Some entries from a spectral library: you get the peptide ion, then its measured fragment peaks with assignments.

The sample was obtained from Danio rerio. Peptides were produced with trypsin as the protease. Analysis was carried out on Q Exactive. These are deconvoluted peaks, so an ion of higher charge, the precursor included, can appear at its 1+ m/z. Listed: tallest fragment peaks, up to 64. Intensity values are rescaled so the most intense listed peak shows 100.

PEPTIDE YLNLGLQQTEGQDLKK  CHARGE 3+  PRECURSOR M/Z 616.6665
-----
(136.0756,100) = imm. Y
(249.1595,55) = a2
(678.3181,42)
(961.4709,34)
(228.1341,20) = internal LN
(918.4865,19) = y8
(277.1545,16) = b2
(1157.5791,16) = y10-NH3
(129.1022,16) = y1-H2O
(200.1390,15) = internal LN-CO
(1344.7048,15) = y12
(688.3955,15) = y6
(171.0762,14)
(1571.8363,13) = y14
(285.1558,12) = internal NLG
(101.0713,12) = imm. Q
(391.1967,11) = b3
(1046.5492,11) = y9
(1029.5217,11) = y9-NH3
(817.4373,10) = y7
(147.1127,9) = y1
(284.1602,8)
(1457.7916,8) = y13
(1344.6954,7)
(388.2911,6) = y3
(143.1176,6) = internal LG-CO
(171.1128,6) = internal LG
(275.2080,5) = y2
(130.0862,5) = y1-NH3
(1174.6138,4)
(1554.8175,4) = y14-NH3
(284.0569,4)
(503.3192,4) = y4
(578.8004,4) = y10-H2O++
(570.7838,3)
(381.2139,3)
(120.0809,3)
(183.1129,3)
(1174.5992,3) = y10
(119.0491,3)
(110.0714,3)
(515.2599,3) = y9-NH3++
(1684.9032,3) = y15
(398.2392,3) = internal LNLG
(242.1491,3) = internal LQ
(129.0661,3)
(187.1437,3)
(664.3463,3) = y12-NH3++
(301.1150,2) = internal GQD
(242.1858,2) = internal LK
(561.3005,2) = b5
(102.0556,2) = imm. E
(570.2892,2)
(299.1703,2) = internal GLQ
(799.4224,2) = y7-H2O
(345.1887,2)
(211.1082,2)
(1175.5875,2)
(663.8520,2) = y12-H2O++
(816.9059,2)
(143.0812,2)
(734.3826,2)
(175.1185,2)
(848.4188,2)
-----
How sure: 99%

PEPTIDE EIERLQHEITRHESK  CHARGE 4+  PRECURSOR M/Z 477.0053
-----
(1886.9832,100)
(1869.9607,38)
(110.0716,28) = imm. H
(1662.8654,24) = y13
(1136.5786,21) = y9
(129.1024,18) = y1-H2O
(1740.8708,16) = b14-H2O
(215.1391,16) = a2
(1758.8917,15) = b14
(999.5159,13) = y8
(147.1128,12) = y1
(1653.8403,11) = b13-H2O
(197.1285,11)
(751.4101,10) = b6-H2O
(102.0554,10) = a1
(130.0864,10) = y1-NH3
(510.2656,10) = b4-H2O
(234.1451,9) = y2
(1017.5231,8) = b8-H2O
(1533.8217,8) = y12
(1644.8590,7) = y13-H2O
(1851.9373,6)
(136.0756,6)
(640.3757,5)
(889.4767,5)
(1626.8378,5)
(129.0660,5)
(435.7437,5) = y7++
(101.0713,5) = imm. Q
(157.1339,5)
(213.0327,5)
(1723.8694,4)
(981.5134,4) = y8-H2O
(1775.9427,4) = y14
(267.1098,4) = internal HE
(159.0766,4)
(623.3567,4) = b5-H2O
(233.1317,3)
(757.3875,3) = y6
(1517.7864,3)
(1429.7212,3)
(187.0718,3)
(175.1187,3)
(1118.5609,3) = y9-H2O
(169.1335,3)
(1608.8326,3)
(217.0818,3) = internal ES
(592.9850,3) = y14+++ isotope
(205.0636,3)
(843.4431,2)
(120.0814,2)
(648.3685,2)
(871.4363,2) = b14-NH3++
(225.1228,2) = b2-H2O
(216.1366,2) = y2-H2O
(517.7834,2)
(637.3415,2)
(766.3762,2)
(185.1279,2)
(345.1768,2) = y3-H2O
(406.8744,2)
(143.1178,2)
(542.6215,2)
(592.6556,2) = y14+++
-----
How sure: 99%

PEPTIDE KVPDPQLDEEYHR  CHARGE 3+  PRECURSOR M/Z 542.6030
-----
(129.1023,100)
(1186.5461,65) = y9
(120.0809,44)
(177.1021,37)
(1207.5909,36)
(136.0756,30) = imm. Y
(175.1188,25) = y1
(848.3516,22) = y6
(147.1127,22)
(1084.5688,20)
(213.0327,20)
(110.0715,19) = imm. H
(226.1183,16)
(102.0554,14) = imm. E
(322.1881,12)
(130.0864,12)
(1398.6235,12) = y11
(961.4399,11) = y7
(1151.5084,11)
(733.3247,11) = y5
(183.1485,11)
(205.0979,11)
(173.1281,10)
(213.0861,10)
(680.2963,10)
(212.1032,7)
(962.4271,7)
(159.1128,7)
(115.0867,7)
(101.0713,7) = imm. Q
(201.1231,7)
(440.2508,6) = b4
(185.0916,6)
(545.2695,6)
(129.0659,5)
(242.1499,5)
(187.1079,5)
(536.7376,5) = y8-NH3++
(215.1388,5)
(173.0922,5)
(159.0765,5)
(200.1396,5)
(228.1710,5) = b2
(411.2243,5)
(868.4045,4)
(217.0821,4)
(1186.5328,4)
(1423.6744,4)
(189.0870,4)
(340.1949,4)
(553.2524,4)
(438.1989,4) = internal PDPQ
(185.1650,4)
(157.0966,4)
(585.2629,4) = y9-NH3++
(584.7681,4) = y9-H2O++
(141.0655,4)
(665.3580,4) = b6
(225.1225,4)
(167.0804,4)
(717.3354,4) = b12-H2O++
(249.0961,4)
(185.1277,4)
(171.0767,4)
-----
How sure: 99%